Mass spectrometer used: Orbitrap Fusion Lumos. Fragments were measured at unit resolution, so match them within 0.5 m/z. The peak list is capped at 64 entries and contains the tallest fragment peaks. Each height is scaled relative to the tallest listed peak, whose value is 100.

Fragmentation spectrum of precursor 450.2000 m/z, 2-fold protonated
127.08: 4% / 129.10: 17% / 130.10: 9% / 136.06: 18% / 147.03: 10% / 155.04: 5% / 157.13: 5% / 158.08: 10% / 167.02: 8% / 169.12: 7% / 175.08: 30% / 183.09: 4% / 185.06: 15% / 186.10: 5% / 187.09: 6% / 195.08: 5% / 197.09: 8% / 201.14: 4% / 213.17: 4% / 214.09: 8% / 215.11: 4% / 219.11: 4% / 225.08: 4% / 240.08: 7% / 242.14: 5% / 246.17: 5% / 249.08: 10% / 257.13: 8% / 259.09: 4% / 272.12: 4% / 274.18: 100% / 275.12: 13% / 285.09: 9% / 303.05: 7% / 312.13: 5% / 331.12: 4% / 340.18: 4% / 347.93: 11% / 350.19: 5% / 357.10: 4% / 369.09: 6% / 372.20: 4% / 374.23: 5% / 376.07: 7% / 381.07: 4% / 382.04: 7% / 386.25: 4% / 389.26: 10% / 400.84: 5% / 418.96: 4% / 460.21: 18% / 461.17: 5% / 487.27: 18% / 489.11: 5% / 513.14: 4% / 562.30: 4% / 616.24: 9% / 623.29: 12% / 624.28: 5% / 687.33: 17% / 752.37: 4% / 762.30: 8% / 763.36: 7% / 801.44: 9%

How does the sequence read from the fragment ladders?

The precursor has m/z 450.2000 and charge 2+, which gives a neutral mass of 898.385 Da.

We read the y series from the C-terminus, starting from water plus a proton (19.018):
y1 175.08: +156.06 = R
y2 274.18: +99.10 = V
y3 389.26: +115.08 = D
y4 460.21: +70.95 = A
y5 623.29: +163.08 = Y
y6 752.37: +129.08 = E
What is left from the last y ion to MH+: 147.02 = maybe F, or M(+15.99)

Partial sequence: <gap 147.02>EYADVR.

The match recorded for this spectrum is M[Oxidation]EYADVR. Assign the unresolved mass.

Gap 147.02 -> M[Oxidation] (147.035)
Peptide mass: 898.385 Da (calculated).

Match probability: 99%
Annotation: 175.08: y(1), 274.18: y(2), 389.26: y(3), 460.21: y(4), 623.29: y(5), 752.37: y(6), 157.13: y(1)-H2O, 158.08: y(1)-NH3, 257.13: y(2)-NH3, 372.20: y(3)-NH3, 259.09: b(2)-H2O, 249.08: a(2), 136.06: imm(Y), 461.17: y(4)+i, 624.28: y(5)+i